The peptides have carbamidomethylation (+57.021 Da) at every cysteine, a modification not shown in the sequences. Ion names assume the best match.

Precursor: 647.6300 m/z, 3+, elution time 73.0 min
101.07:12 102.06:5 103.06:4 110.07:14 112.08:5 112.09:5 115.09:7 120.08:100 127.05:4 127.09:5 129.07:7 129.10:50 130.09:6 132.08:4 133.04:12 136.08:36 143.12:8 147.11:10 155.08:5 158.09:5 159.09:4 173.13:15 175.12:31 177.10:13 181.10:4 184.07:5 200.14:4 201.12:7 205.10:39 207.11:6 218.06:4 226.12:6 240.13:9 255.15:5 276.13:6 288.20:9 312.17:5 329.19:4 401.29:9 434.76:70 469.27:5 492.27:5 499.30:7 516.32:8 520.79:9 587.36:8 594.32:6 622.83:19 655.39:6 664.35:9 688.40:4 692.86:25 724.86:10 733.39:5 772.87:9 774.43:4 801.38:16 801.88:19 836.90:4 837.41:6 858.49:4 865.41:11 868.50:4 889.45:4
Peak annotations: 175.12 y1 +R, 329.19 y3 +GP, 499.30 y5 +GL, 655.39 y7 +GV, 434.76 y9^2+ +GR, 492.27 y10^2+ +D, 520.79 y11^2+ +G, 594.32 y12^2+ +F, 622.83 y13^2+ +G, 724.86 y15^2+ +GM[+15.9949], 205.10 b2 +FG, 276.13 b3 +A, 158.09 y1-17, 255.15 y2-17, 312.17 y3-17, 692.86 y15-64^2+, 177.10 a2, 101.07 int. GA-28, 127.09 int. GP-28, 129.07 int. GA, 155.08 int. GP, 218.06 int. GC, 112.09 imm R-17, 120.08 imm F, 133.04 imm C(cam)
Putative peptide: FGAGCGM[+15.9949]GFGDGRGVGLGPR
Certainty: 0.99
Formula: C81H125N27O25S2 | Monoisotopic mass: 1939.8781 Da | Intensity explained: 54% | Protein match: Keratin, type II cuticular Hb4 (KRT84, Q9NSB2) | Residues: 79-98 | Species: Homo sapiens | Precursor neutral mass: 1939.868 Da | Residues whose order the peaks leave open: F1-G2, G4-C5, G6-M7, G12-R13, G14-V15, G16-L17, G18-P19

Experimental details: The sample derives from Homo sapiens. Nuclear protein extraction from stimulated PBMCs, tryptic digestion, LC-MS/MS on a Q Exactive high-resolution mass spectrometer. Proteins were digested with trypsin. How were the ions fragmented? By HCD.